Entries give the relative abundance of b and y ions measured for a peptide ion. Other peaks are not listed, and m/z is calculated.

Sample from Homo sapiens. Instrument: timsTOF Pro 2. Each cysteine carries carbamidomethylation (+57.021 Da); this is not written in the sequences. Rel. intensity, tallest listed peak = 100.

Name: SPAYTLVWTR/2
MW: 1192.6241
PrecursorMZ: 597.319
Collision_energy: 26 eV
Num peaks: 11
256.1292 43 b3
419.1925 38 b4
462.2459 44 y3
520.2402 46 b5
561.3143 100 y4
633.3243 37 b6
674.3984 7 y5
732.3926 46 b7
775.4461 58 y6
938.5095 34 y7
1009.5466 53 y8

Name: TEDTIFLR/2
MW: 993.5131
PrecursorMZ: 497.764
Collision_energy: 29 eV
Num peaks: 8
231.0975 27 b2
346.1245 35 b3
435.2714 18 y3
447.1722 23 b4
548.3555 48 y4
649.4032 63 y5
764.4301 100 y6
893.4727 20 y7

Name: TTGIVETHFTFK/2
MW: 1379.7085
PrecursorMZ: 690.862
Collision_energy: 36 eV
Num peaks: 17
203.1026 83 b2
294.1812 91 y2
373.2082 36 b4
395.2289 60 y3
542.2973 29 y4
601.3192 79 b6
679.3562 100 y5
702.3668 16 b7
780.4039 71 y6
839.4258 38 b8
909.4465 21 y7
986.4942 43 b9
1008.5149 84 y8
1087.5419 27 b10
1121.5990 42 y9
1178.6205 75 y10
1279.6681 31 y11

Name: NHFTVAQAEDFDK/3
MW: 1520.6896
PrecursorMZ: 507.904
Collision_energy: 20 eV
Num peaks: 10
335.6690 97 b6(2+)
435.2169 75 b8(2+)
500.2252 100 b4
524.2351 41 y4
599.2936 51 b5
653.2777 82 y5
670.3307 64 b6
724.3148 47 y6
798.3893 58 b7
852.3734 98 y7

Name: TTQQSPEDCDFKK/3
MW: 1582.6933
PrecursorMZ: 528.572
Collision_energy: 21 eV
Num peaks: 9
519.7317 9 y8(2+)
537.3031 29 y4
563.2477 30 y9(2+)
627.2770 2 y10(2+)
691.3063 100 y11(2+)
741.8301 29 y12(2+)
812.3607 18 y6
1038.4561 14 y8
1125.4882 12 y9

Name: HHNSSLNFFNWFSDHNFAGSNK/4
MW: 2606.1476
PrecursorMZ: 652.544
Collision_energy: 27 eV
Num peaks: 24
275.1251 31 b2
338.6617 70 b6(2+)
395.6832 100 b7(2+)
469.2174 50 b8(2+)
476.2463 30 y5
542.7516 43 b9(2+)
563.2321 26 b5
599.7731 62 b10(2+)
612.2756 64 y11(2+)
676.3162 42 b6
705.3153 54 y12(2+)
737.3577 40 y7
762.3367 47 y13(2+)
766.3469 36 b12(2+)
790.3591 41 b7
835.8710 53 y14(2+)
874.4166 21 y8
909.4052 49 y15(2+)
937.4275 16 b8
966.4266 40 y16(2+)
989.4435 21 y9
1066.4615 38 b17(2+)
1076.4756 35 y10
1223.5439 29 y11

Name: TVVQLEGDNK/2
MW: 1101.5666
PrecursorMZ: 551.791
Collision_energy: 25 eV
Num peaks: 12
261.1557 31 y2
376.1827 26 y3
428.2504 45 b4
433.2041 34 y4
541.3344 31 b5
562.2467 35 y5
670.3770 24 b6
675.3308 61 y6
803.3893 51 y7
842.4254 25 b8
902.4578 100 y8
956.4683 23 b9